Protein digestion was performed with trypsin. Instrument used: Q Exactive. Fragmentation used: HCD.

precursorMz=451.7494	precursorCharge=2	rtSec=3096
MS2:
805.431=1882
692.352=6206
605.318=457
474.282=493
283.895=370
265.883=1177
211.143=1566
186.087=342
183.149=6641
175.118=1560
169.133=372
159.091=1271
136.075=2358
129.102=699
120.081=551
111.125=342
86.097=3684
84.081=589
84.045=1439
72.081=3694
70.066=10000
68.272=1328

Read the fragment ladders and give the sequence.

A neutral mass of 901.484 Da follows from the precursor at m/z 451.7494 with charge 2+.

y ions in order from the C-terminus, measured from water plus a proton (19.018):
y1 175.118: +156.100 = R
y3 474.282: +299.164 = a gap that may be L/I + W (this step gives no order)
y4 605.318: +131.036 = M
y5 692.352: +87.034 = S
y6 805.431: +113.079 = L/I
Last y ion to MH+: 97.06 = P

That gives PLSM[gap 299.164]R; these steps do not settle the rest. L = Leu or Ile.

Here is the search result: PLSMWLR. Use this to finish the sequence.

- WL: calculated 299.163, observed 299.164
Total: 901.484 Da calculated, 901.484 Da from the precursor.

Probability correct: 99%
Fragment annotation:
70.066	Imm-P
86.097	Imm-L/I
159.091	Imm-W
175.118	y1
183.149	a2
211.143	b2
474.282	y3
605.318	y4
692.352	y5
805.431	y6